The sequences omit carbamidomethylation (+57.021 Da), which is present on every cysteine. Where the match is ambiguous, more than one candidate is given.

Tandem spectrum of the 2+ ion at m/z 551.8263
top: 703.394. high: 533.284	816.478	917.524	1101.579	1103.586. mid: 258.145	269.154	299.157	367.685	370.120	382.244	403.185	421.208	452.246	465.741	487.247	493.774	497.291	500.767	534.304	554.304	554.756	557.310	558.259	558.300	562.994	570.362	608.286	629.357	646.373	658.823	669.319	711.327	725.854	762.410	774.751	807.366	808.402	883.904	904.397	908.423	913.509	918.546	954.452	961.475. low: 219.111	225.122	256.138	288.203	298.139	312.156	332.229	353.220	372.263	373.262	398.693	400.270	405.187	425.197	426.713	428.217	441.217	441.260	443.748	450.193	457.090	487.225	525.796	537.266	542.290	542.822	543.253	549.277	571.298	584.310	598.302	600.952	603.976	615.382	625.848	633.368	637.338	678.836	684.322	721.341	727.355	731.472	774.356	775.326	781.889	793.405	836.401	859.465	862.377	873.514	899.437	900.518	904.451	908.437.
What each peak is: y5 at 533.284; y6 at 646.373; y7 at 703.394; y8 at 816.478; y9 at 917.524; b6 at 570.362; b4-H2O at 382.244; parent-H2O^2 at 542.822
Ranked matches: {"GKTIGIIGMGR": 0.99}
Modifications: none; Chemical formula: C47H87N15O13S; Calculated monoisotopic mass: 1101.6328 Da; Share of listed intensity explained: 31%; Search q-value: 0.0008; Precursor neutral mass: 1101.638 Da

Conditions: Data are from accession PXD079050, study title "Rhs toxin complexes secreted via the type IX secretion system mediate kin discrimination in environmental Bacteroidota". Organism(s): Chryseobacterium nematophagum. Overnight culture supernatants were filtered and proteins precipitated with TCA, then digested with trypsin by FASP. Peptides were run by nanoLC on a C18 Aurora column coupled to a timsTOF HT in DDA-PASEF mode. Sample details: material: culture supernatant (secreted proteins); time: overnight culture; extract: TCA precipitation. Cleavage enzyme: trypsin. The mass spectrometer used for acquisition was timsTOF HT.